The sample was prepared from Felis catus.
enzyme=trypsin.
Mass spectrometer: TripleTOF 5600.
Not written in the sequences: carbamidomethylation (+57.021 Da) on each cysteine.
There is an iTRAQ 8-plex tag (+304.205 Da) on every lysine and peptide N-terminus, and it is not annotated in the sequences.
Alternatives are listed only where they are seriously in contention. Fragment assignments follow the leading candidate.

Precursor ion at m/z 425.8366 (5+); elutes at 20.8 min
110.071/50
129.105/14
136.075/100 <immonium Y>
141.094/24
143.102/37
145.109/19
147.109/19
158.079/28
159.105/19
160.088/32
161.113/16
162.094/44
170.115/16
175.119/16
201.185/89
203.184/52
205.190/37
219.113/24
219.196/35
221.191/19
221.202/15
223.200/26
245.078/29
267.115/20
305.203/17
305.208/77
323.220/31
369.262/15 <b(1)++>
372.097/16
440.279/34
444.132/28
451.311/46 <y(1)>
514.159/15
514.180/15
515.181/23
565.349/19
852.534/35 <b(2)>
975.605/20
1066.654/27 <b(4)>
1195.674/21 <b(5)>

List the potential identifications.
1. KDVDEAYMNK - very likely, 90%

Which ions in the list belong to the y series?
y1.

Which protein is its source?
Keratin, type II cytoskeletal 8 (KRT8, A0ABI8AMH6), residues 243 to 252.

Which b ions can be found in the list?
b1, b2, b4 and b5.

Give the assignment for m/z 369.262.
m/z 369.262: b(1)++, the first residue (K), charge 2+.